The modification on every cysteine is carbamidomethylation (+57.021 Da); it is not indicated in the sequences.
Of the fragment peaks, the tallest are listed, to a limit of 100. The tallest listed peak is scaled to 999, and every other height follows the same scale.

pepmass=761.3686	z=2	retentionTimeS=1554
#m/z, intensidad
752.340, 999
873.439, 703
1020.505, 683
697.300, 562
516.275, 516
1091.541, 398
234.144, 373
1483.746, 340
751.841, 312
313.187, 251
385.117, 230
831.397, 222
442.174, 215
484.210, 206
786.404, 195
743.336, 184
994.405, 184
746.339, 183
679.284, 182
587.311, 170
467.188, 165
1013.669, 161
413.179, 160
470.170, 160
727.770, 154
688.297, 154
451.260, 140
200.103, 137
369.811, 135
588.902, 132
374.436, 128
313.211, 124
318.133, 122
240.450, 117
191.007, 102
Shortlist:
  TGGNTAFSAQAPNGTK [90%]
Modifications: none | Precursor mass error: +0.5 ppm | Share of listed intensity explained: 33% | Backbone bonds with an ion: 6 of 15 | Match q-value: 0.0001 | From protein: AAA+ ATPase domain-containing protein (CTHT_0001590, G0RZ38) | Position in protein: 274-289 | Taxon: Chaetomium thermophilum | Neutral mass: 1520.723 Da | Residues whose order the peaks leave open: T1-T5, A9-Q10, P12-K16
Assigned peaks: {"413.179": "b5-H2O", "484.210": "b6-H2O", "516.275": "y5", "587.311": "y6", "786.404": "y8", "873.439": "y9", "1020.505": "y10", "1091.541": "y11"}

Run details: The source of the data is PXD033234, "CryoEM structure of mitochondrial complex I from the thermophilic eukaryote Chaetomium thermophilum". Species of origin: Thermochaetoides thermophila. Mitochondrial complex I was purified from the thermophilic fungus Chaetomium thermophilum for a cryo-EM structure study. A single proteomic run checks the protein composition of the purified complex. The sample: material: purified mitochondrial complex I. The peptides result from digestion with trypsin. Acquisition: HCD on Orbitrap Fusion Lumos.